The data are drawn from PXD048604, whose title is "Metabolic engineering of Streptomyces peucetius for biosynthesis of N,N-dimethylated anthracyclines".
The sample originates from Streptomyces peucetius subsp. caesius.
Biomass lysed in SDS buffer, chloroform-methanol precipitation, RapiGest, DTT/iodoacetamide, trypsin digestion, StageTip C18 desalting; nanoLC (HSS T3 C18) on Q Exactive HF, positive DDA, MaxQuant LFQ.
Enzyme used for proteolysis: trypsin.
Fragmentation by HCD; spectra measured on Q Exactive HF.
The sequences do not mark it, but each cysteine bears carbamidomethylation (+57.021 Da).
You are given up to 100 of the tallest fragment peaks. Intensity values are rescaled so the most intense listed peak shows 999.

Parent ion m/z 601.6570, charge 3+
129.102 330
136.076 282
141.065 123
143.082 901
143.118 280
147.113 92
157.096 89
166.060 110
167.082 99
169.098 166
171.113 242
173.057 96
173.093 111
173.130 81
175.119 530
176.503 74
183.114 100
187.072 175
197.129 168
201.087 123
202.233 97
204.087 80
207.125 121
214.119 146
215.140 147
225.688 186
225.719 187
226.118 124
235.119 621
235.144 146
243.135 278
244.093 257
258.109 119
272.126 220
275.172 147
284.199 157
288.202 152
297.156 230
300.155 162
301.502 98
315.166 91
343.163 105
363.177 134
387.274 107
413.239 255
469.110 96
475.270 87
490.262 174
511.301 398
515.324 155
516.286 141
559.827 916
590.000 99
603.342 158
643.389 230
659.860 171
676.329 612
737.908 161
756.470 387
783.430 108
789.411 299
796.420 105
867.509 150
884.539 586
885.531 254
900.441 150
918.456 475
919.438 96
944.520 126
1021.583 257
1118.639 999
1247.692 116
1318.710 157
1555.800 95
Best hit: AAADGVAEPHQLQQLVR
Est. probability: 0.99
Mods: none
Share of listed intensity explained: 46%
Cleavages seen: 13 of 16
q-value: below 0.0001
Measured neutral mass: 1801.949 Da
Ions assigned: 175.119 = y1 | 387.274 = y3 | 515.324 = y4 | 643.389 = y5 | 756.470 = y6 | 884.539 = y7 | 1021.583 = y8 | 511.301 = y8 2+ | 1118.639 = y9 | 559.827 = y9 2+ | 1247.692 = y10 | 1318.710 = y11 | 659.860 = y11 2+ | 737.908 = y13 2+ | 143.082 = b2 | 214.119 = b3 | 919.438 = b10 | 867.509 = y7-NH3 | 244.093 = int ADG | 258.109 = int AAD | 272.126 = int DGV | 300.155 = int VAE | 343.163 = int ADGV | 363.177 = int PHQ
Probable second peptide in the scan: GLIEIGEGASGAK/2 at m/z 601.33, with 147.113 = y1 | 171.113 = b2 | 275.172 = y3 | 284.199 = b3 | 413.239 = b4 | 490.262 = y6 | 676.329 = y8 | 789.411 = y9 | 918.456 = y10